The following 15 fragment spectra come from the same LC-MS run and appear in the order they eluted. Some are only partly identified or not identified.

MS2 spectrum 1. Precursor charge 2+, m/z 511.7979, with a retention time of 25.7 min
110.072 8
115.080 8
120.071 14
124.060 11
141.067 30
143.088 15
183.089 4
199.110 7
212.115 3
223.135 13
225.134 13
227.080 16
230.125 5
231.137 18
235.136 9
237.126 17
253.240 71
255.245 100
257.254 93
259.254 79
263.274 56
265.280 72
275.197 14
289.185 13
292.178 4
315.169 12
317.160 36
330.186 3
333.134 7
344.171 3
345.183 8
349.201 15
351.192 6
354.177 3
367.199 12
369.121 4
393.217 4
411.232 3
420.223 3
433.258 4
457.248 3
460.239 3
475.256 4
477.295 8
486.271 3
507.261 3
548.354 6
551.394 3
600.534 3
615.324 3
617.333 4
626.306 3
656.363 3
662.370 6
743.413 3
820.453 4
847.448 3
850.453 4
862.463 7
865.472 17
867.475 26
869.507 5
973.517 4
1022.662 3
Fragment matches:
- 475.256: y4
- 617.333: y6 +AA
- 477.295: b2 +[TMTpro]-TA
- 662.370: b4 +AN
- 457.248: y4-H2O
Candidate: [TMTpro]-TAANSVR
Conf.: probable
Matched intensity: 3%
Source protein: Myb-binding protein 1A isoform X3 (Mybbp1a, A0A9J7GDD4)
Order not fixed by the main ion series: S5-R7

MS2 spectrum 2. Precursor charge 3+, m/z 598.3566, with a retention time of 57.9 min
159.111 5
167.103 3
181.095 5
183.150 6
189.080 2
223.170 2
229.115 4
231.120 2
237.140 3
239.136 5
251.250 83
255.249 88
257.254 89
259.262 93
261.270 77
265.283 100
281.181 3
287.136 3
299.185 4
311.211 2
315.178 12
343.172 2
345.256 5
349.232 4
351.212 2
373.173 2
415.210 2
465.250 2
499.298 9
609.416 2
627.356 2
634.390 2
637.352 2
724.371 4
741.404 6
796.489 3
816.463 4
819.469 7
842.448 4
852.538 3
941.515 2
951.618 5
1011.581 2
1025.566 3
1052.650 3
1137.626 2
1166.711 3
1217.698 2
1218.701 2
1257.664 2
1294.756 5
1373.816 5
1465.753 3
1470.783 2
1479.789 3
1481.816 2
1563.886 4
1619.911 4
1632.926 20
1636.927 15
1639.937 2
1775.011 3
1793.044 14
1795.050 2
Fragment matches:
- 499.298: y5
- 627.356: y6 +Q
- 741.404: y7 +N
- 842.448: y8 +T
- 941.515: y9 +V
- 1373.816: y10 +K[TMTpro]
- 852.538: b2 +[TMTpro]-DK[TMTpro]
- 951.618: b3 +V
- 1052.650: b4 +T
- 1166.711: b5 +N
- 1294.756: b6 +Q
- 724.371: y7-NH3
- 1793.044: parent
Candidate: [TMTpro]-DK[TMTpro]VTNQPIGGR
Conf.: probable
Matched intensity: 8%
Order not fixed by the main ion series: P7-R11

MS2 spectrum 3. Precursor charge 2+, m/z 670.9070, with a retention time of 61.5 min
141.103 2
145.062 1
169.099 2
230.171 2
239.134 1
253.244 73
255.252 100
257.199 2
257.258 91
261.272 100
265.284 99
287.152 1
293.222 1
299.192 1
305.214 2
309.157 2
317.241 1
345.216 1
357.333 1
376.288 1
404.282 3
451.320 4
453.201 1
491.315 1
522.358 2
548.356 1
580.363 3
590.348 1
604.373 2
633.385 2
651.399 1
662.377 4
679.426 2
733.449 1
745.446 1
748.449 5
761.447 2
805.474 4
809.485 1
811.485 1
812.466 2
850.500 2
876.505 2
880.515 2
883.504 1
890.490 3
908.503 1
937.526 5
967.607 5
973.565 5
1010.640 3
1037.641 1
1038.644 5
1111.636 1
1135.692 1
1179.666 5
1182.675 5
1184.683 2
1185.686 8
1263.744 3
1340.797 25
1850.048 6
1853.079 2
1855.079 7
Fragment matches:
- 451.320: y1 +K[TMTpro]
- 580.363: y2 +E
- 679.426: y3 +V
- 850.500: y5 +GN
- 937.526: y6 +S
- 404.282: b1 +[TMTpro]-V
- 491.315: b2 +S
- 662.377: b4 +GN
- 761.447: b5 +V
- 890.490: b6 +E
- 376.288: a1
- 733.449: a5
- 1340.797: parent
- 305.214: cleaved tag
Candidate: [TMTpro]-VSGNVEK[TMTpro]
Conf.: probable
Matched intensity: 9%
Source protein: Exportin-2 (Cse1l, G3HES3)
Order not fixed by the main ion series: G3-N4
Likely co-fragmented peptide: [TMTpro]-K[TMTpro]TEAPAGPEAK[TMTpro], 3+, precursor 671.07. Ions: y2 522.358, y3 651.399, y4 748.449, y5 805.474, y6 876.505, b3 967.607, y7 973.565, b4 1038.644, b5 1135.692

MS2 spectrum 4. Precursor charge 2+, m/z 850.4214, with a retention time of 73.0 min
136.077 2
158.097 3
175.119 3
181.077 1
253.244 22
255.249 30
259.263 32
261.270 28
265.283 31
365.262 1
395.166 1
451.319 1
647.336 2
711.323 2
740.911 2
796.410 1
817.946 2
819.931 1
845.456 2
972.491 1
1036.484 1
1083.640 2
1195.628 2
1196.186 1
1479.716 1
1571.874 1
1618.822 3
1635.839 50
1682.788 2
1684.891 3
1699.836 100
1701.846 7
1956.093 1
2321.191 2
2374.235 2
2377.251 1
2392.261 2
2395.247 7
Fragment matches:
- 175.119: y1 +R
- 711.323: y5
- 1036.484: y8 +PLD
- 647.336: b4-NH3
- 972.491: b7-NH3
- 1699.836: parent
Candidate: [TMTpro]-SGNTPLDM[Oxidation]NQFR
Conf.: probable
Matched intensity: 31%
Order not fixed by the main ion series: S1-T4, P5-D7, M8-F11

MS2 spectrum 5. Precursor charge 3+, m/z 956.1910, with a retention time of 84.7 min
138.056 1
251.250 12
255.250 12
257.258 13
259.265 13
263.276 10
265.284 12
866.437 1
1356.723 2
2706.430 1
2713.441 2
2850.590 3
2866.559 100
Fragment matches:
- 2866.559: parent
Candidate: [TMTpro]-NAESPTSPVSGETTSSFK[TMTpro]K[TMTpro]
Conf.: uncertain

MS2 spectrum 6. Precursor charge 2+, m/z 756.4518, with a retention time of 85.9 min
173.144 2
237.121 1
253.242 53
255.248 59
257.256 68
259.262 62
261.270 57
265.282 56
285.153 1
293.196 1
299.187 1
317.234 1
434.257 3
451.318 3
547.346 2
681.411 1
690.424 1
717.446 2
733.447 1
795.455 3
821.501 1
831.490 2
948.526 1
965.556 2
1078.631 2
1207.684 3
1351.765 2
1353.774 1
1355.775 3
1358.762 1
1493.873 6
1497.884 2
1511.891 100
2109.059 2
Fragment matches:
- 451.318: y1 +K[TMTpro]
- 681.411: y3 +TE
- 795.455: y4 +N
- 965.556: y6 +GL
- 1078.631: y7 +L
- 434.257: b1 +[TMTpro]-E
- 547.346: b2 +L
- 717.446: b4 +GL
- 831.490: b5 +N
- 948.526: y6-NH3
- 1511.891: parent
Candidate: [TMTpro]-ELGLNTEK[TMTpro]
Conf.: probable
Matched intensity: 24%
Source protein: Acetyl-CoA acetyltransferase, cytosolic (LOC100760000, G3HGP4)
Order not fixed by the main ion series: G3-L4, T6-E7

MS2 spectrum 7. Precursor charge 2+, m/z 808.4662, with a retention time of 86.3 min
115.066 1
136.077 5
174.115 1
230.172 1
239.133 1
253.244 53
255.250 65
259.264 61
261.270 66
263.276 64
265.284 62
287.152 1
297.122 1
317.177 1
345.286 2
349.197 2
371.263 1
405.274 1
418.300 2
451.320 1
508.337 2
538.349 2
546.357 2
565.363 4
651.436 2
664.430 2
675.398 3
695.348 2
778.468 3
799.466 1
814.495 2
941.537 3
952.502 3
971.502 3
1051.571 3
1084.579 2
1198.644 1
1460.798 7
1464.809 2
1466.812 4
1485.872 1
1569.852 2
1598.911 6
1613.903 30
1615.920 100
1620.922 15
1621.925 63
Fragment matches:
- 451.320: y1 +K[TMTpro]
- 508.337: y2 +G
- 565.363: y3 +G
- 664.430: y4 +V
- 778.468: y5 +N
- 941.537: y6 +Y
- 1198.644: y8 +QE
- 418.300: b1 +[TMTpro]-L
- 546.357: b2 +Q
- 675.398: b3 +E
- 952.502: b5 +YN
- 1051.571: b6 +V
- 799.466: parent-H2O++
- 1615.920: parent
- 136.077: immonium Y
Candidate: [TMTpro]-LQEYNVGGK[TMTpro]
Conf.: probable
Matched intensity: 20%
Order not fixed by the main ion series: none

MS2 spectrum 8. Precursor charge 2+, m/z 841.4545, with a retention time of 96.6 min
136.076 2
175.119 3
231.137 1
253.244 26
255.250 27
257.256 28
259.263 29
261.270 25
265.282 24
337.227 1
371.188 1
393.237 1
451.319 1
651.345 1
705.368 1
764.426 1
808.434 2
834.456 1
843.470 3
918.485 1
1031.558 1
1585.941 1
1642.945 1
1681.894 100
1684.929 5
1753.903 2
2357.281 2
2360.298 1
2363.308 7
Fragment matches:
- 175.119: y1 +R
- 705.368: y6
- 918.485: y9 +AAA
- 1031.558: y10 +L
- 651.345: b3 +[TMTpro]-C[Carbamidomethyl]SV
- 764.426: b4 +L
- 1681.894: parent
- 136.076: immonium Y
Candidate: [TMTpro]-C[Carbamidomethyl]SVLAAANPVYGR
Conf.: probable
Matched intensity: 37%
Order not fixed by the main ion series: C1-V3, N8-G12

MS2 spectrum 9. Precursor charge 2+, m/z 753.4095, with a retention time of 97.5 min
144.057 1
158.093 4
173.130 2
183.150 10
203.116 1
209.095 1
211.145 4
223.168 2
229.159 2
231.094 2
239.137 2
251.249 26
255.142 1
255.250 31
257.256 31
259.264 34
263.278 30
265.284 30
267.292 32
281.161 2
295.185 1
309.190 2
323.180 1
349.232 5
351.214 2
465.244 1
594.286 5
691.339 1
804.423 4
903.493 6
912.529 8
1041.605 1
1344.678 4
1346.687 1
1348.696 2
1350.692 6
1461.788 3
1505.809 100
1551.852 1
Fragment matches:
- 912.529: y8
- 465.244: b1 +[TMTpro]-C[Carbamidomethyl]
- 594.286: b2 +E
- 691.339: b3 +P
- 804.423: b4 +I
- 903.493: b5 +V
- 158.093: y1-NH3
- 255.142: y2-NH3
- 1505.809: parent
Candidate: [TMTpro]-C[Carbamidomethyl]EPIVMTVPR
Conf.: probable
Matched intensity: 32%
Order not fixed by the main ion series: M6-R10

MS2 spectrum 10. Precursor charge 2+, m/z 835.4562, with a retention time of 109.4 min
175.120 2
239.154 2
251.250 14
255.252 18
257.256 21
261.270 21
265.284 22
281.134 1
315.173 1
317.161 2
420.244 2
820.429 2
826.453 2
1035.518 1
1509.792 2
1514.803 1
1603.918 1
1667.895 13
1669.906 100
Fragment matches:
- 175.120: y1 +R
- 420.244: b1 +[TMTpro]-D
- 820.429: b5
- 1035.518: b7 +SQ
- 826.453: parent-H2O++
- 1669.906: parent
Candidate: [TMTpro]-DLGTESQIFISR
Conf.: probable
Matched intensity: 48%
Order not fixed by the main ion series: L2-E5, S6-Q7, I8-S11

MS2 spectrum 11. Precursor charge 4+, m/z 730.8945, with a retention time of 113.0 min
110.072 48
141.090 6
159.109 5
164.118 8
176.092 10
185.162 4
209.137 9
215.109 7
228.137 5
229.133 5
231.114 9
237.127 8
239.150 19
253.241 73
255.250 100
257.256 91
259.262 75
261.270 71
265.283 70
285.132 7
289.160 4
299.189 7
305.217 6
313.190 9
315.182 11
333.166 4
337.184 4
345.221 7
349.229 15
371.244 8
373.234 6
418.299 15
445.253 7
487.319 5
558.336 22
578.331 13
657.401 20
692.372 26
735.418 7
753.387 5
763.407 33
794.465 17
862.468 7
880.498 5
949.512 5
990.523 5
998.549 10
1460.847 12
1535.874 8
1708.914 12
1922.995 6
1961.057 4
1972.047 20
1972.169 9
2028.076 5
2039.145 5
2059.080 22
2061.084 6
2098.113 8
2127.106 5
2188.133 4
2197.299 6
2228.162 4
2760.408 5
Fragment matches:
- 445.253: y4
- 558.336: y5 +I
- 657.401: y6 +V
- 794.465: y7 +H
- 998.549: y9 +GF
- 880.498: y13++
- 1972.047: y15 +PD
- 2059.080: y16 +S
- 418.299: b1 +[TMTpro]-I
- 578.331: b2 +C[Carbamidomethyl]
- 692.372: b3 +N
- 763.407: b4 +A
- 862.468: b5 +V
- 949.512: b6 +S
- 1708.914: b10
- 1922.995: b12 +VD
- 990.523: b13++ +G
- 2127.106: b14 +F
- 735.418: a4
- 110.072: immonium H
- 305.217: cleaved tag
Candidate: [TMTpro]-IC[Carbamidomethyl]NAVSPDK[TMTpro]DVDGFHVINVGR
Conf.: secure
Matched intensity: 30%
Order not fixed by the main ion series: P7-D8, K9-D10, V11-D12, N18-R21

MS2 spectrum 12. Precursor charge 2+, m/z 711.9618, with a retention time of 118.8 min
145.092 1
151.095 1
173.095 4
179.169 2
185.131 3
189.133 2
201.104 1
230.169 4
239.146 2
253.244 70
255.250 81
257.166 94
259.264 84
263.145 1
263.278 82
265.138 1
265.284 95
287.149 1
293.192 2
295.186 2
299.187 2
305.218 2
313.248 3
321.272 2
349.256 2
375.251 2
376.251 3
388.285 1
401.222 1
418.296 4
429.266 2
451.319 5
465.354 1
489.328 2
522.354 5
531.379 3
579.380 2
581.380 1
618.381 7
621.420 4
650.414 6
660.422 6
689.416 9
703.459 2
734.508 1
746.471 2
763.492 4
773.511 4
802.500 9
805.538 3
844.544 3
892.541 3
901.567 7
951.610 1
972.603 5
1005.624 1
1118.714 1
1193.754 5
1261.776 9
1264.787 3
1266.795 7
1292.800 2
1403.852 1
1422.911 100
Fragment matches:
- 451.319: y1 +K[TMTpro]
- 522.354: y2 +A
- 621.420: y3 +V
- 734.508: y4 +L
- 805.538: y5 +A
- 376.251: b1 +[TMTpro]-A
- 489.328: b2 +L
- 618.381: b3 +E
- 689.416: b4 +A
- 802.500: b5 +L
- 901.567: b6 +V
- 972.603: b7 +A
- 703.459: parent-NH3++
- 1422.911: parent
Candidate: [TMTpro]-ALEALVAK[TMTpro]
Conf.: probable
Matched intensity: 21%
Source protein: Aldo-keto reductase family 1 member A1 (AKR1A1, O70473)
Order not fixed by the main ion series: none
Likely co-fragmented peptide: [TMTpro]-LLELAQK[TMTpro], 2+, precursor 711.96. Ions: b2 531.379, y2 579.380, y3 650.414, b3 660.422, b4 773.511, b5 844.544, y5 892.541, y6 1005.624

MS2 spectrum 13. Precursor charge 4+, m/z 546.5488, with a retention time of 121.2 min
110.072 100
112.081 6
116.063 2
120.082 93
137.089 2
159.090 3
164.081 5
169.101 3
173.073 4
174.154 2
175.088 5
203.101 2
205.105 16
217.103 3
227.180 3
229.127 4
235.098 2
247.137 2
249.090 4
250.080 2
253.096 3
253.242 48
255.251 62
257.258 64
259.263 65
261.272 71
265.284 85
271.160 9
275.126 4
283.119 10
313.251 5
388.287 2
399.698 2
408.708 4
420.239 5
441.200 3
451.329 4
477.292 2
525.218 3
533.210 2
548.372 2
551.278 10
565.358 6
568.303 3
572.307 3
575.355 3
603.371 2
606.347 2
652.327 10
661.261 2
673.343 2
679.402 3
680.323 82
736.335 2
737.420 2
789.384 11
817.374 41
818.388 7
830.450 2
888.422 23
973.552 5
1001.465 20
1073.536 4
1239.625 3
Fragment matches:
- 565.358: y2 +NK[TMTpro]
- 679.402: y3 +N
- 420.239: b1 +[TMTpro]-D
- 551.278: b2 +M
- 680.323: b3 +E
- 817.374: b4 +H
- 888.422: b5 +A
- 652.327: a3
- 789.384: a4
- 110.072: immonium H
- 120.082: immonium F
Candidate: [TMTpro]-DMEHALAVSVFNNK[TMTpro]
Conf.: secure
Matched intensity: 40%
Source protein: Torsin (Tor1a, G3IGZ7)
Order not fixed by the main ion series: L6-F11, N13-K14

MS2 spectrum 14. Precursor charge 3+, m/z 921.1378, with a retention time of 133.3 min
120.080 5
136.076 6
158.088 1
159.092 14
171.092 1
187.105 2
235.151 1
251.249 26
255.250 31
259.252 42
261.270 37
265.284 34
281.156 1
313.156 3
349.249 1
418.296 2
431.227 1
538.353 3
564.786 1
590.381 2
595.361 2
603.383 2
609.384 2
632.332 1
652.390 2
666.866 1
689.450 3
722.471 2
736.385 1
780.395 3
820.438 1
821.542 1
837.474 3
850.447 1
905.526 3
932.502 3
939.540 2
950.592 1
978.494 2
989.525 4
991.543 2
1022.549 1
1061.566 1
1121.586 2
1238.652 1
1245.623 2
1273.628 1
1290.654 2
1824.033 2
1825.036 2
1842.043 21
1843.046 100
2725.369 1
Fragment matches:
- 850.447: y8
- 978.494: y10 +GA
- 1290.654: y14
- 590.381: b3 +[TMTpro]-ATL
- 689.450: b4 +V
- 905.526: b6 +ES
- 1273.628: y14-NH3
- 1061.566: b8-H2O
- 120.080: immonium F
Candidate: [TMTpro]-ATLVESSSSGFTPSGAGASVSMIASR
Conf.: uncertain
Likely co-fragmented peptide: [TMTpro]-GQIEEAGWSYVGGWTGQGGSK[TMTpro], 3+, precursor 921.48. Ions: y2 538.353, y4 652.390, y6 837.474, b6 932.502, b7 989.525

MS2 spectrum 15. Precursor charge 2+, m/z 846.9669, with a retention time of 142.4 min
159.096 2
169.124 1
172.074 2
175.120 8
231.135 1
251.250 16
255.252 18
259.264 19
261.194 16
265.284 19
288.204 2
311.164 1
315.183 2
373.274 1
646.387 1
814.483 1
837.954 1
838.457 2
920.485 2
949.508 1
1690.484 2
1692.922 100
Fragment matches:
- 175.120: y1 +R
- 288.204: y2 +I
- 646.387: b4
- 837.954: parent-H2O++
- 838.457: parent-NH3++
- 1692.922: parent
Candidate: [TMTpro]-AGNVLMTLEGDIR
Conf.: probable
Matched intensity: 52%
Order not fixed by the main ion series: A1-V4, L5-D11

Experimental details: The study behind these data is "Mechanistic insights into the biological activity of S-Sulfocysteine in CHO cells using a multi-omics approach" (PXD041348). Taxon: Cricetulus griseus. Sample details: run type: fraction series; strain: CHO-K1 GS; material: cells; extract: tryptic peptides, high pH reversed-phase fraction; fraction: fraction 3. The protease here was trypsin. Analysis was carried out on timsTOF Pro.